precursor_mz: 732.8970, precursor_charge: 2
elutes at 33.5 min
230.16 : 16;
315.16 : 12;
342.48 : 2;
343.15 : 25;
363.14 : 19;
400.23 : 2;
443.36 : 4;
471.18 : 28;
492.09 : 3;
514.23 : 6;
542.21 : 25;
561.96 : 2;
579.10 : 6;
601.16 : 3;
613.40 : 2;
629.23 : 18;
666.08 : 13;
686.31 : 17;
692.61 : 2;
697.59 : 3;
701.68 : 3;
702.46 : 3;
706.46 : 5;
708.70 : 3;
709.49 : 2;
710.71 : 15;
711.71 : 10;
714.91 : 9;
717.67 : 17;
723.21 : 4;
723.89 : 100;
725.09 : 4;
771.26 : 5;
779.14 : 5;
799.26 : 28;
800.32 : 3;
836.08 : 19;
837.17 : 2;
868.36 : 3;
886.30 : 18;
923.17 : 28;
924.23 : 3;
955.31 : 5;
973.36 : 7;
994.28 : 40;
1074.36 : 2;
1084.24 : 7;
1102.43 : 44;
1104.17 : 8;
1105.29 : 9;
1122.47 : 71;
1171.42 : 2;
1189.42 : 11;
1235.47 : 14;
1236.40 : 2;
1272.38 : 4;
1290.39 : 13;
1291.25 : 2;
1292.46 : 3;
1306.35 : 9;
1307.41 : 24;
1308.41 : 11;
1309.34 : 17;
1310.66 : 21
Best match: [TMT6plex]-LQASGLSSESTR (prob. 0.99)
Modifications: a TMT 6/10/11-plex tag on the N-terminus | Molecular formula: C57[13C]4H106N17[15N]O23 | Calculated monoisotopic mass: 1463.7783 Da | Precursor mass error: +0.8 ppm | Matched intensity: 73% | Backbone bonds with an ion: 11 of 11 | Source protein: Adenomatous polyposis coli protein (Apc, Q61315) | Organism: Mus musculus | Neutral mass: 1463.779 Da | Order taken from the database: none
Peak identities: 363.14 y3 +STR; 492.09 y4 +E; 579.10 y5 +S; 666.08 y6 +S; 779.14 y7 +L; 836.08 y8 +G; 923.17 y9 +S; 994.28 y10 +A; 1122.47 y11 +Q; 343.15 b1 +[TMT6plex]-L; 471.18 b2 +Q; 542.21 b3 +A; 629.23 b4 +S; 686.31 b5 +G; 799.26 b6 +L; 886.30 b7 +S; 973.36 b8 +S; 1102.43 b9 +E; 1189.42 b10 +S; 1290.39 b11 +T; 1105.29 y11-NH3; 868.36 b7-H2O; 955.31 b8-H2O; 1171.42 b10-H2O; 1272.38 b11-H2O; 315.16 a1; 443.36 a2; 514.23 a3; 601.16 a4; 771.26 a6; 1074.36 a9; 723.89 p-H2O(2+); 800.32 b6 13C; 837.17 y8 13C; 924.23 y9 13C; 1291.25 b11 13C

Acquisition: This one is from Mus musculus. The digestion used trypsin. Fragmentation mode: CID. The fragment scans are low resolution (about ±0.5 m/z).